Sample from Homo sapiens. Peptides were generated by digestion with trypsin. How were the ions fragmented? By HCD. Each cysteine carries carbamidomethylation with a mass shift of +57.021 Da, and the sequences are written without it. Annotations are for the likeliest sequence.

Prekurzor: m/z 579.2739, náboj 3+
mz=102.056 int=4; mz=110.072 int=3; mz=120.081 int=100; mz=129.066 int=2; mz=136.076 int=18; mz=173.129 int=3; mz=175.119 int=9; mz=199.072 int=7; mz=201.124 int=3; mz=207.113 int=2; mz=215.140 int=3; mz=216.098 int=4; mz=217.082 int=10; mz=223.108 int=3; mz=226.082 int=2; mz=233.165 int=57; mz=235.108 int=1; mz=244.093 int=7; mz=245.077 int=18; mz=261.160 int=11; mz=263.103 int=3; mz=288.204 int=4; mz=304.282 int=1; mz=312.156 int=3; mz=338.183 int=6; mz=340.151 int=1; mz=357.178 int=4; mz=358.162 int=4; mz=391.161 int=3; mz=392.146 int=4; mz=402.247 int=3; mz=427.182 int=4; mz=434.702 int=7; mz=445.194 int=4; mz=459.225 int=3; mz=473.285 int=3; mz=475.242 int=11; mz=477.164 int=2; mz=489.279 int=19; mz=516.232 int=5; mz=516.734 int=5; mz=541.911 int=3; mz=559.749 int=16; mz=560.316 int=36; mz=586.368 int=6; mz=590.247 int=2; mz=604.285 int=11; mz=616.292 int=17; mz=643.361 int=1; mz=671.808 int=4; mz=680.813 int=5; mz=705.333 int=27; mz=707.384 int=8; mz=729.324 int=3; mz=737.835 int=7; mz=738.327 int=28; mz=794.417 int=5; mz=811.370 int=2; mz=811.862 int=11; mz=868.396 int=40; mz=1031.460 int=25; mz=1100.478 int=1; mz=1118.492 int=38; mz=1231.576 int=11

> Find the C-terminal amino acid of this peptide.
R = arginine.

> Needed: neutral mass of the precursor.
1734.800 Da, where the mass equals 3 times (m/z − 1.00728).

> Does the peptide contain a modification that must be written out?
The answer is yes: deamidation on N3.

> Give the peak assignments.
y1+ at 175.119, y2+ at 338.183, y3+ at 475.242, y4+ at 604.285, y6++ at 434.702, y7++ at 516.232, y8+ at 1118.492, y8++ at 559.749, y9+ at 1231.576, y9++ at 616.292, y10++ at 680.813, y11++ at 738.327, y12++ at 811.862, b2+ at 261.160, y8-H2O+ at 1100.478, y10-H2O++ at 671.808, y11-H2O++ at 729.324, a2+ at 233.165, int. LS-CO at 173.129, int. LS at 201.124, int. N[+0.9840]E-CO at 217.082, int. FN[+0.9840]-CO at 235.108, int. N[+0.9840]E at 245.077, int. FN[+0.9840] at 263.103, int. N[+0.9840]EL-H2O at 340.151, int. N[+0.9840]EL at 358.162, int. FN[+0.9840]E at 392.146, int. N[+0.9840]ELS at 445.194, Imm-E at 102.056, Imm-H at 110.072, Imm-F at 120.081, Imm-Y at 136.076, y7++ M+1 at 516.734

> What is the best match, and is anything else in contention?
{"LFN[+0.9840]ELSYYTEHYR": 0.85, "LFNELSYYTEHYR with an M+1 precursor": 0.10}

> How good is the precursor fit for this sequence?
The theoretical m/z is 579.2703, which gives an error of +6.3 ppm.

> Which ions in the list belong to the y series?
y1, y2, y3, y4, y6, y7, y8, y9, y10, y11 and y12.

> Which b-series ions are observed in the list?
b2.

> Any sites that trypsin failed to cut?
Count: 0.